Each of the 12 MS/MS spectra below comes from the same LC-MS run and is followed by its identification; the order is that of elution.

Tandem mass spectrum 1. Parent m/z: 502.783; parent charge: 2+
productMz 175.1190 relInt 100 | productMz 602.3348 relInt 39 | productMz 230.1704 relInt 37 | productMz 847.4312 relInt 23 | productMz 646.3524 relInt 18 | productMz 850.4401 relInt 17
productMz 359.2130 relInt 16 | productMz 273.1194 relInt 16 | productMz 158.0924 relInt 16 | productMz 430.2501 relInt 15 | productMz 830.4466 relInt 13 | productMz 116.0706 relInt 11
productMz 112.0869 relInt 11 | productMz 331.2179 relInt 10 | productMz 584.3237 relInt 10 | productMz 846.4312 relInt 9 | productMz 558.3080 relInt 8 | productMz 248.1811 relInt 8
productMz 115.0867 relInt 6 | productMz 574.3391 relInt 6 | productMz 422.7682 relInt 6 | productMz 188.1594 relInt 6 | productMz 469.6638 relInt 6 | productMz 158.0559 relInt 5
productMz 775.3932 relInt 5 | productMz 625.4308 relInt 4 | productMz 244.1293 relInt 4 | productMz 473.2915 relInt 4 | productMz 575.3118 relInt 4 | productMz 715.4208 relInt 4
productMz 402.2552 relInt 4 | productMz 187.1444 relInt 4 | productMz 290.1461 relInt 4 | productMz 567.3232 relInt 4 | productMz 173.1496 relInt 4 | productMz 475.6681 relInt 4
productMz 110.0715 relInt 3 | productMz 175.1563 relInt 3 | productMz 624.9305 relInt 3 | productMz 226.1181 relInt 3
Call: (tmt)-EAATIDR (0.95)
Formula: C39[13C]4H74N11[15N]O15
Explained intensity: 70%
Backbone bonds with an ion: 5 of 6
Identified fragments: 175.12 is y1, 602.33 is b4, 230.17 is cleaved tag, 646.35 is y6, 359.21 is b1, 273.12 is y2-NH3, 158.09 is y1-NH3, 430.25 is b2, 830.45 is b6, 112.09 is immonium R-NH3, 331.22 is a1, 584.32 is b4-H2O, 574.34 is a4, 244.13 is y4-NH3 2+, 473.29 is a3, 575.31 is y5, 715.42 is b5, 402.26 is a2, 290.15 is y2

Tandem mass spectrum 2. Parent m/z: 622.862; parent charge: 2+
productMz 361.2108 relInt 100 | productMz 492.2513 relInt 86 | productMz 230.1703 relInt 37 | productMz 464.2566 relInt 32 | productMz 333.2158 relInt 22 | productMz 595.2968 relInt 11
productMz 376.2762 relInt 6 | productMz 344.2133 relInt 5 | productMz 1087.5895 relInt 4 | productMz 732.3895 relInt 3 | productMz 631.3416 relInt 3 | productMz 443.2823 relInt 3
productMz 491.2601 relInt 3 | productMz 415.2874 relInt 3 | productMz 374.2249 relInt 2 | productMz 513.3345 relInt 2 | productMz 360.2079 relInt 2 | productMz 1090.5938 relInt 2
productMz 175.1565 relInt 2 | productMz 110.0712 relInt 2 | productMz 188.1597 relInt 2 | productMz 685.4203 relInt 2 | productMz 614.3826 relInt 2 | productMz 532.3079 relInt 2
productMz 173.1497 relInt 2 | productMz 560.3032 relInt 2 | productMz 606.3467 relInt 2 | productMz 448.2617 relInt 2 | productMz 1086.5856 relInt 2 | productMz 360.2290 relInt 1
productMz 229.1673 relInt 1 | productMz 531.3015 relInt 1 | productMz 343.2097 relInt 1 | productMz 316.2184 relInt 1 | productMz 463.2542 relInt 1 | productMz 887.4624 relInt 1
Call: (tmt)-GSWATHK(tmt) (0.90)
Formula: C51[13C]8H91N13[15N]2O14
Explained intensity: 18%
Backbone bonds with an ion: 5 of 6
Protein's organism: Homo sapiens
Identified fragments: 230.17 is cleaved tag, 376.28 is y1, 732.39 is b5, 631.34 is b4, 374.22 is b2, 513.33 is y2, 110.07 is immonium H, 685.42 is y4, 614.38 is y3, 532.31 is a3, 560.30 is b3, 343.21 is y4 2+

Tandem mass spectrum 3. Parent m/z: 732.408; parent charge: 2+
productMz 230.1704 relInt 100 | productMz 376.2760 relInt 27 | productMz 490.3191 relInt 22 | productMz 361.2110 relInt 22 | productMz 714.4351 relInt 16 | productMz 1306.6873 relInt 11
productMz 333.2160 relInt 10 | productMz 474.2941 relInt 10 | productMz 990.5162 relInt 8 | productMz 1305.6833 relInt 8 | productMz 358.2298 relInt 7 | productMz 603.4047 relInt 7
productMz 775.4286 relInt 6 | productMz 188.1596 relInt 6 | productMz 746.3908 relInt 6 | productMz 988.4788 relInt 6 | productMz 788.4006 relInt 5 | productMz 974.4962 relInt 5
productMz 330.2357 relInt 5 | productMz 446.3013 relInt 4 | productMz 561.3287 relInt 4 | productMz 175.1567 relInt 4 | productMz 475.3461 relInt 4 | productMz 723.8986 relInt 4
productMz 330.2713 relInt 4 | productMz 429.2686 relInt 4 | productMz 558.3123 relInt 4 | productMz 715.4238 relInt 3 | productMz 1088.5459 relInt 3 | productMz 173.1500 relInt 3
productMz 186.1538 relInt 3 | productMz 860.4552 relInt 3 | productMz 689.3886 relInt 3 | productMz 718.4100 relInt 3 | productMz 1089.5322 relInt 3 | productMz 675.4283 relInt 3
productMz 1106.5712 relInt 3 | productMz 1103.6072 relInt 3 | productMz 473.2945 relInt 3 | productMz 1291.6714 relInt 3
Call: (tmt)-MISQGNNNK(tmt) (0.99)
Formula: C55[13C]8H108N16[15N]2O19S
Explained intensity: 67%
Backbone bonds with an ion: 8 of 8
Protein's organism: Homo sapiens
Identified fragments: 230.17 is cleaved tag, 376.28 is y1, 490.32 is y2, 361.21 is b1, 333.22 is a1, 474.29 is b2, 990.52 is y7, 775.43 is y5, 974.50 is b7, 446.30 is a2, 561.33 is b3, 723.90 is parent-NH3 2+, 1088.55 is b8, 860.46 is b6, 689.39 is b4, 718.41 is y4, 1103.61 is y8, 473.29 is y2-NH3

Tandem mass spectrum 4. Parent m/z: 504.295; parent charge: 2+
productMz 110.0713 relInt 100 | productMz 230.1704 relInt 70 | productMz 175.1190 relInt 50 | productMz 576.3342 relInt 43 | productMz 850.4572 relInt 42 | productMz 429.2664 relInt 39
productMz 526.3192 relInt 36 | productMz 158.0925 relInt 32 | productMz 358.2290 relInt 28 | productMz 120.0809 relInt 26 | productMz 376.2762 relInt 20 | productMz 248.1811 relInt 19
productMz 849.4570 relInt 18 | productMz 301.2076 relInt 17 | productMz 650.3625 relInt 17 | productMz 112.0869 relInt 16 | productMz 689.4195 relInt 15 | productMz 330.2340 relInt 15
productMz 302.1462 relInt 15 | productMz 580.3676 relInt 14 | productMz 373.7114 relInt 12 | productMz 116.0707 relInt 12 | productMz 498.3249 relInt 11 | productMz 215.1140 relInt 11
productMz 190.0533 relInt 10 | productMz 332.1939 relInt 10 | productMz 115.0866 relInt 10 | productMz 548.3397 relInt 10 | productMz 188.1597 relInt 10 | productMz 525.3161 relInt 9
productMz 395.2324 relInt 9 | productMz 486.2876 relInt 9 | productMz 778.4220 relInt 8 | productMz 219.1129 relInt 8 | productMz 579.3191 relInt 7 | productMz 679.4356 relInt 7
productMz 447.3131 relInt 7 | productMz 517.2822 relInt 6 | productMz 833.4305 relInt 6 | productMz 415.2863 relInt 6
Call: (tmt)-QAFLSGR (0.99)
Formula: C42[13C]4H75N12[15N]O12
Explained intensity: 48%
Backbone bonds with an ion: 5 of 6
Protein's organism: Homo sapiens
Identified fragments: 230.17 is cleaved tag, 175.12 is y1, 576.33 is b3, 429.27 is b2, 158.09 is y1-NH3, 358.23 is b1, 120.08 is immonium F, 650.36 is y6, 112.09 is immonium R-NH3, 689.42 is b4, 330.23 is a1, 302.15 is y3-NH3, 215.11 is y2-NH3, 548.34 is a3

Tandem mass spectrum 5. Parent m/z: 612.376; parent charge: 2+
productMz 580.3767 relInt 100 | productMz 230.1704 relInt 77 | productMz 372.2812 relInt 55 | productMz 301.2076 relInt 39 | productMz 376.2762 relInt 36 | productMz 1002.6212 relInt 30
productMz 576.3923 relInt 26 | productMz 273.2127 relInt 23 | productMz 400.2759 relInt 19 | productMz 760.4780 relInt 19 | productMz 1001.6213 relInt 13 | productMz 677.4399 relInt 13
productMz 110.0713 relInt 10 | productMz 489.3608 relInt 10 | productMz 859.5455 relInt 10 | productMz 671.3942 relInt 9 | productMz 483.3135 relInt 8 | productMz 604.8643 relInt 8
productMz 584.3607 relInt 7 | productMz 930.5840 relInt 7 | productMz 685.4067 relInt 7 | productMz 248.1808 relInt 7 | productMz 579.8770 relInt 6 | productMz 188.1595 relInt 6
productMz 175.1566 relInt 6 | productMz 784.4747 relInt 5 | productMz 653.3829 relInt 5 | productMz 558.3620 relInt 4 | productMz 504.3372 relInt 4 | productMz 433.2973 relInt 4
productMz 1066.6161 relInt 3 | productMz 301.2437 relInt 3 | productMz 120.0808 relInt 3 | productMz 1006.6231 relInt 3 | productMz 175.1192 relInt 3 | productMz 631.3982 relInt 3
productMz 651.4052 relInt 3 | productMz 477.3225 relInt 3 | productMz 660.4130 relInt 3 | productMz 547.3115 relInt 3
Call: (tmt)-AVM(ox)TSIK(tmt) (0.99)
Formula: C48[13C]8H100N10[15N]2O15S
Explained intensity: 77%
Backbone bonds with an ion: 6 of 6
Protein's organism: Homo sapiens
Identified fragments: 580.38 is parent-CH4SO 2+, 230.17 is cleaved tag, 372.28 is a2, 301.21 is b1, 376.28 is y1, 576.39 is y3, 273.21 is a1, 400.28 is b2, 760.48 is y5-CH4SO, 677.44 is y4, 489.36 is y2, 859.55 is y6-CH4SO, 671.39 is b5-CH4SO, 483.31 is b3-CH4SO, 584.36 is b4-CH4SO, 784.47 is b6-CH4SO, 660.41 is y4-NH3, 547.31 is b3

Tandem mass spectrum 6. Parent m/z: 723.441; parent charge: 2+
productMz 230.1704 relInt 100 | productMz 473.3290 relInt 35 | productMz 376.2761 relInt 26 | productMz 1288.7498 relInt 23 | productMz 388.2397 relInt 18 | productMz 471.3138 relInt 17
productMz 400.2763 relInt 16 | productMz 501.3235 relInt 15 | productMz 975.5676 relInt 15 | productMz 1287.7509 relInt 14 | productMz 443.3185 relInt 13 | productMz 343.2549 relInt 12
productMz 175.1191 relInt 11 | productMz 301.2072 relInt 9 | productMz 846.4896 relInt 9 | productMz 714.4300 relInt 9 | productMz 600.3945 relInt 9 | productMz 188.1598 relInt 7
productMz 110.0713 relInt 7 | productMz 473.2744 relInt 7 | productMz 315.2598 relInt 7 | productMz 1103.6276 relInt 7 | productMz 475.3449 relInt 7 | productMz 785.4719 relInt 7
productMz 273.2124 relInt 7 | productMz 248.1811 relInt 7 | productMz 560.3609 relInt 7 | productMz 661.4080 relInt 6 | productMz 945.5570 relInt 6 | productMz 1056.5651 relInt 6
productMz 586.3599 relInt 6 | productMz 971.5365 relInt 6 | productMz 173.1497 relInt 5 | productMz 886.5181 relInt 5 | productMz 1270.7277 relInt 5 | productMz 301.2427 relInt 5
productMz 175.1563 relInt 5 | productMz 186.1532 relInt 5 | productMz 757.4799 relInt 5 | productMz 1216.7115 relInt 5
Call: (tmt)-LGAPSSTQVK(tmt) (0.99)
Formula: C58[13C]8H114N14[15N]2O19
Explained intensity: 48%
Backbone bonds with an ion: 5 of 9
Protein's organism: Homo sapiens
Identified fragments: 230.17 is cleaved tag, 376.28 is y1, 471.31 is b3, 400.28 is b2, 975.57 is y7, 443.32 is a3, 343.25 is b1, 714.43 is parent-H2O 2+, 315.26 is a1, 1103.63 is y9, 475.34 is y2, 971.54 is b8

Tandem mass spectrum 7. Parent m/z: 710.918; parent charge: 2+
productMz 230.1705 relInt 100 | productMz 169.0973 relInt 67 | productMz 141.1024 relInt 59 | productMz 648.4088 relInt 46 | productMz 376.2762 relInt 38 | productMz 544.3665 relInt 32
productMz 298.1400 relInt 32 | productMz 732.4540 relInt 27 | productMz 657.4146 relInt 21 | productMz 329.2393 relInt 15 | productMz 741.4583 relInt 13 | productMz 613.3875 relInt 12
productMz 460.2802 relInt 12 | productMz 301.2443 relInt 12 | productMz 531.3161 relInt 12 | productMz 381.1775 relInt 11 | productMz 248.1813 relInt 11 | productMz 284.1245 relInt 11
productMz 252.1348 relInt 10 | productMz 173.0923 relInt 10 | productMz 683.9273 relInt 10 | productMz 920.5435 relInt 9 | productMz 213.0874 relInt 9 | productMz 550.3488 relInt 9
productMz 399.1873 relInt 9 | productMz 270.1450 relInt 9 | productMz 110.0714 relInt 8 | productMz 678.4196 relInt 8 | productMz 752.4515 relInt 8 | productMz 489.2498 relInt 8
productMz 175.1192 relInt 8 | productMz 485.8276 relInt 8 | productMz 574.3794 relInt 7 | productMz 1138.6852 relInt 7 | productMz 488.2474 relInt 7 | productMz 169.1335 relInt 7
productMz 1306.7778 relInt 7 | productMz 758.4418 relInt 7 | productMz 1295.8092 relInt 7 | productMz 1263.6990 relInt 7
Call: (tmt)-VMALNSAEK(tmt) (0.90)
Formula: C56[13C]8H111N13[15N]2O18S
Explained intensity: 27%
Backbone bonds with an ion: 5 of 8
Protein's organism: Homo sapiens
Identified fragments: 230.17 is cleaved tag, 376.28 is y1, 329.24 is b1, 460.28 is b2, 301.24 is a1, 531.32 is b3, 758.44 is b5

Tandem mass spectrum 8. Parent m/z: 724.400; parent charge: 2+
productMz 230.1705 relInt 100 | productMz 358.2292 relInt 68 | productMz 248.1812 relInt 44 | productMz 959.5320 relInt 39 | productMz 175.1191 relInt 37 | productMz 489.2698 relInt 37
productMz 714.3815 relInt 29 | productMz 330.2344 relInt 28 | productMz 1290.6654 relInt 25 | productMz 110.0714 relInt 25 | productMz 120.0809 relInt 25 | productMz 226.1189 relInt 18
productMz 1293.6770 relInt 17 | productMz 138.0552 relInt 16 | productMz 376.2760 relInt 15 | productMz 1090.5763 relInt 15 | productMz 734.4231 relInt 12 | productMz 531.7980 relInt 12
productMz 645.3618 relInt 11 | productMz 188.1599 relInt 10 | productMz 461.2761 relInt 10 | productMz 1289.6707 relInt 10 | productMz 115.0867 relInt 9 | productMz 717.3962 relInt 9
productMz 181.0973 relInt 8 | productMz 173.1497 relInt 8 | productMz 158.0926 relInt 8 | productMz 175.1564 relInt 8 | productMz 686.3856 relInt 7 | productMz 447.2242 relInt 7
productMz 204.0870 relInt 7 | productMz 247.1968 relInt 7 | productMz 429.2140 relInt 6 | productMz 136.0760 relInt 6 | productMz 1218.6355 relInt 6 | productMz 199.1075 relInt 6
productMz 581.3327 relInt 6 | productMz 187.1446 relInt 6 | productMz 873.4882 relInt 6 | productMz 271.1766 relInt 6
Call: (tmt)-QMPQPTFTLR (0.90)
Formula: C62[13C]4H107N16[15N]O17S
Explained intensity: 64%
Backbone bonds with an ion: 4 of 9
Protein's organism: Homo sapiens
Identified fragments: 230.17 is cleaved tag, 358.23 is b1, 959.53 is y8, 175.12 is y1, 489.27 is b2, 714.38 is b4, 330.23 is a1, 120.08 is immonium F, 226.12 is PQ internal, 1090.58 is y9, 734.42 is y6, 461.28 is a2, 717.40 is y6-NH3, 181.10 is PT-H2O internal, 158.09 is y1-NH3, 686.39 is a4, 447.22 is PTFT internal, 199.11 is PT internal, 271.18 is y2-NH3

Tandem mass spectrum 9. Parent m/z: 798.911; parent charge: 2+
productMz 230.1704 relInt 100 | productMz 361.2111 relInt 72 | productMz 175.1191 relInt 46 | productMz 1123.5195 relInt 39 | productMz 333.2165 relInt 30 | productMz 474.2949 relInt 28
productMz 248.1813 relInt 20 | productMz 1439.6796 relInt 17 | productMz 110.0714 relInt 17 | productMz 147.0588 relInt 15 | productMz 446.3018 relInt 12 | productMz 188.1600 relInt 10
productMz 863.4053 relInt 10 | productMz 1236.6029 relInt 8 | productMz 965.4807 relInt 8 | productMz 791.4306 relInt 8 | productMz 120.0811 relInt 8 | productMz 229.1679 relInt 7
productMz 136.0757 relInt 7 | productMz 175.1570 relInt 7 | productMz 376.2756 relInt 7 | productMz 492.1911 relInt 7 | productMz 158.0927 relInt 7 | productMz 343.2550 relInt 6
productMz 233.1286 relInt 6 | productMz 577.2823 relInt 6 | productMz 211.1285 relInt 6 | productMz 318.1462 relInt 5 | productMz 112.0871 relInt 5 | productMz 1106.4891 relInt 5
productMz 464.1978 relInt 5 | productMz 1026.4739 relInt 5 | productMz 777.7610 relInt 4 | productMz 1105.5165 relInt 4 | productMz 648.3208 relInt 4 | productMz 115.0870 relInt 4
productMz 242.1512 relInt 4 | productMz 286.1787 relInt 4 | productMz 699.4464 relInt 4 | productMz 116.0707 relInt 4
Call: [+229.1629]-MLPYGC[+71.0371]LATGDR (0.90)
Protein's organism: Homo sapiens
Identified fragments: 230.17 is cleaved tag, 361.21 is b1, 175.12 is y1, 1123.52 is y10, 333.22 is a1, 474.29 is b2, 446.30 is a2, 863.41 is y8, 1236.60 is y11, 965.48 is b6, 791.43 is b5, 136.08 is immonium Y, 492.19 is PYGC[+71.0371] internal, 158.09 is y1-NH3, 318.15 is PYG internal, 112.09 is immonium R-NH3, 1106.49 is y10-NH3, 1026.47 is y9, 1105.52 is y10-H2O, 286.18 is LAT internal

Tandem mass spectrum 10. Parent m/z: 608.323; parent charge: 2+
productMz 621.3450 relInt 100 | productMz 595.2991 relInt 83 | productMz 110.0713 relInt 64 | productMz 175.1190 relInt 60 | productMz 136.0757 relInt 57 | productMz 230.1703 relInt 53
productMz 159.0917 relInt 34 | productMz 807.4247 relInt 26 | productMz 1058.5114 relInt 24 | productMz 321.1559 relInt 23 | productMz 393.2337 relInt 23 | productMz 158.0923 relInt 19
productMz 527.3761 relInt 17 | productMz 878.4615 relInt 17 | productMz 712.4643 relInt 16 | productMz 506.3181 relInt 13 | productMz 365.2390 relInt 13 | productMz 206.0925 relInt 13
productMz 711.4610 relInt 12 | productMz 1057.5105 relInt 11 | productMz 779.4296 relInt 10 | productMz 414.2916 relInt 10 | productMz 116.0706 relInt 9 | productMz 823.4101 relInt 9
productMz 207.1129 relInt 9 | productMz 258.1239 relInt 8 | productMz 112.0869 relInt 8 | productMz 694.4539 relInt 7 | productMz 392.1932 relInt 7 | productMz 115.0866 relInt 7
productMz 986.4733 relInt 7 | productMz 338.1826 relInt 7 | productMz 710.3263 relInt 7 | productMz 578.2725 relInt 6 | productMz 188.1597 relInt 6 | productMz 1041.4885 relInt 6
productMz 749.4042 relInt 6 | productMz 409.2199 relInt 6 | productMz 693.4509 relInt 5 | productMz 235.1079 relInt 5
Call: (tmt)-YLDWAYR (0.99)
Formula: C56[13C]4H83N12[15N]O14
Explained intensity: 73%
Backbone bonds with an ion: 6 of 6
Protein's organism: Homo sapiens
Identified fragments: 621.35 is b3, 595.30 is y4, 175.12 is y1, 136.08 is immonium Y, 230.17 is cleaved tag, 159.09 is immonium W, 807.42 is b4, 321.16 is y2-NH3, 393.23 is b1, 158.09 is y1-NH3, 878.46 is b5, 506.32 is b2, 365.24 is a1, 779.43 is a4, 823.41 is y6, 207.11 is AY-CO internal, 258.12 is WA internal, 112.09 is immonium R-NH3, 392.19 is y3-NH3, 338.18 is y2, 710.33 is y5, 578.27 is y4-NH3, 409.22 is y3, 235.11 is AY internal

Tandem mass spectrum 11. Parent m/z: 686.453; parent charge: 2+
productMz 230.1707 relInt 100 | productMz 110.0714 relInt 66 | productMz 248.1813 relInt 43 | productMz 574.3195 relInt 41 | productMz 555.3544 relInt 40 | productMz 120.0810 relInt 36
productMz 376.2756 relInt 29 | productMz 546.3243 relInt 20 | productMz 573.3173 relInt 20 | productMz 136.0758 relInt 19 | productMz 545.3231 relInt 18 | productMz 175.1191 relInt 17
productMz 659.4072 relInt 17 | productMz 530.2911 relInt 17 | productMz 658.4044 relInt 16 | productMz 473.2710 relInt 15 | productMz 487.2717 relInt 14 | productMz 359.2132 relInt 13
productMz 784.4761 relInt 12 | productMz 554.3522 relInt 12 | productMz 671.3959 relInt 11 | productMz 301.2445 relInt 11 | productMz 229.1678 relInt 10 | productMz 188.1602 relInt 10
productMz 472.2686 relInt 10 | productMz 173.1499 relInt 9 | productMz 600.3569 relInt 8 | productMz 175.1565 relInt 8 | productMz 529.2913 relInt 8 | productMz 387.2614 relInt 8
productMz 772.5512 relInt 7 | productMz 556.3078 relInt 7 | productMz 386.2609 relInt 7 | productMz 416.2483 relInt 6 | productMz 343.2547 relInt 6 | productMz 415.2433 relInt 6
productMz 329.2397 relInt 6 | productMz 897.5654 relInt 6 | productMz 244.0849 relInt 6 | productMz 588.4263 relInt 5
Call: (tmt)-EQIALLVK(tmt) (0.90)
Formula: C58[13C]8H116N12[15N]2O16
Explained intensity: 29%
Backbone bonds with an ion: 7 of 7
Protein's organism: Homo sapiens
Identified fragments: 230.17 is cleaved tag, 376.28 is y1, 487.27 is b2, 359.21 is b1, 784.48 is b5, 671.40 is b4, 600.36 is b3, 772.55 is y5, 897.57 is b6, 588.43 is y3

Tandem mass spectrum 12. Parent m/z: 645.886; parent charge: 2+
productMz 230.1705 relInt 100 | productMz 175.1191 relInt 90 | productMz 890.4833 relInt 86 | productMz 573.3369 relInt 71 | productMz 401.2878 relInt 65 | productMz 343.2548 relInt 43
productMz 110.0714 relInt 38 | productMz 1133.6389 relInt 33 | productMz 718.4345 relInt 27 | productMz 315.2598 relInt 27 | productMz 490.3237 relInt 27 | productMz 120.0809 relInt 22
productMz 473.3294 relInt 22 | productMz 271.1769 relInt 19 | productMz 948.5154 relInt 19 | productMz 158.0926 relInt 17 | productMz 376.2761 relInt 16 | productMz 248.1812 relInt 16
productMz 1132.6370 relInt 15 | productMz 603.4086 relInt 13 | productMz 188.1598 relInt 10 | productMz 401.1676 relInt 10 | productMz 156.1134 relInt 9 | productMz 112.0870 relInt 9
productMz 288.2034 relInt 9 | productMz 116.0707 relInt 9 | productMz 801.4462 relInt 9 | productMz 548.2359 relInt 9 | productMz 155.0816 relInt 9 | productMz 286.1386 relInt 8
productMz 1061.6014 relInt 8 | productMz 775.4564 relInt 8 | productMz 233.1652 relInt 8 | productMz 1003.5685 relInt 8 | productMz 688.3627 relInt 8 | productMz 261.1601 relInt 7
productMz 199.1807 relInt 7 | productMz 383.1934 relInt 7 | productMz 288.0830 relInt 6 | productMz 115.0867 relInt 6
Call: (tmt)-LFLDGDILR (0.99)
Formula: C57[13C]4H100N13[15N]O16
Explained intensity: 77%
Backbone bonds with an ion: 8 of 8
Identified fragments: 230.17 is cleaved tag, 175.12 is y1, 890.48 is b6, 573.34 is y5, 401.29 is y3, 343.25 is b1, 718.43 is b4, 315.26 is a1, 490.32 is b2, 120.08 is immonium F, 271.18 is y2-NH3, 948.52 is y8, 158.09 is y1-NH3, 603.41 is b3, 401.17 is LDGD internal, 112.09 is immonium R-NH3, 288.20 is y2, 801.45 is y7, 286.14 is LDG internal, 775.46 is b5, 233.17 is FL-CO internal, 1003.57 is b7, 688.36 is y6, 261.16 is FL internal, 288.08 is DGD internal

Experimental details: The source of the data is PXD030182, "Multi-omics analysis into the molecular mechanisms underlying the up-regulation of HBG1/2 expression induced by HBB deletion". Sample from Homo sapiens. FASP trypsin digestion, 6-plex TMT labelling, HPLC peptide fractionation, TiO2 phosphopeptide enrichment; nano-LC (EASY-nLC 1000) C18 gradient with formic acid/acetonitrile, Orbitrap Exploris 480, DDA top-15 HCD. Sample conditions: strain: HUDEP2; material: cells; mixed conditions: wild type and HBB knockout. Enzymatic digestion was performed using trypsin. Tandem mass spectra were obtained by HCD.